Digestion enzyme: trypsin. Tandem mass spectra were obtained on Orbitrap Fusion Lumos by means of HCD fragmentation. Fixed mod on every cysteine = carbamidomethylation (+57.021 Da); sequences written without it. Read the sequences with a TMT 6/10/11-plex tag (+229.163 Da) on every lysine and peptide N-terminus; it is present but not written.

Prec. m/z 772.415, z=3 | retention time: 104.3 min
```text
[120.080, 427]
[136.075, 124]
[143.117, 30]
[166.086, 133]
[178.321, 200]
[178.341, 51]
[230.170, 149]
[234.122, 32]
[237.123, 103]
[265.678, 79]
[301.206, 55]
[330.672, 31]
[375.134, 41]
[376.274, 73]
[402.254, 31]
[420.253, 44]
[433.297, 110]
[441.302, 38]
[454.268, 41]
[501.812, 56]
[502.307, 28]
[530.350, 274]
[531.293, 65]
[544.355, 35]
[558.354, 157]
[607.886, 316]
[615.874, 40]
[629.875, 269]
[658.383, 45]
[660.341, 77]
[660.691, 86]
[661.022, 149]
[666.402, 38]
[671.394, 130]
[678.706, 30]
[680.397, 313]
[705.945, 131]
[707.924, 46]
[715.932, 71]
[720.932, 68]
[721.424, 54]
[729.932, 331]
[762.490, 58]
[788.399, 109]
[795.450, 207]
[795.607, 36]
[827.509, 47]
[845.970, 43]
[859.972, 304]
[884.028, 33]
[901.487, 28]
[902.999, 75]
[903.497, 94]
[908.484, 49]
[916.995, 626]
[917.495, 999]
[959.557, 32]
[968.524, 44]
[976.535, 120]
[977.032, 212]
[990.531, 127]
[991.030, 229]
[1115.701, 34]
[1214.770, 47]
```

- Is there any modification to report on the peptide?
  No, there is none to report.

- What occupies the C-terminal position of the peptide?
  Phenylalanine, written F.

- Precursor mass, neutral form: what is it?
  Result 2314.223 Da; calc: (m/z − 1.00728) × 3.

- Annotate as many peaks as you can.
  120.080 imm F
166.086 y1
230.170 cleaved tag
237.123 y2
301.206 b1
375.134 int(MEN)
402.254 b2
531.293 b3
629.875 b7^2+
660.341 b4
671.394 b8-18^2+
680.397 b8^2+
720.932 b9-18^2+
721.424 b9-17^2+
729.932 b9^2+
788.399 b5
795.450 b10^2+
859.972 b11^2+
901.487 b6
908.484 b12-17^2+
916.995 b12^2+
917.495 b12^2+ isotope
990.531 b13^2+
991.030 b13^2+ isotope

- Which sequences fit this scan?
  ATEEQLKTVMENFVAF
Confidence: confident, 99%
Not ruled out: none

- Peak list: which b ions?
  b1, b2, b3, b4, b5, b6, b7, b8, b9, b10, b11, b12 and b13.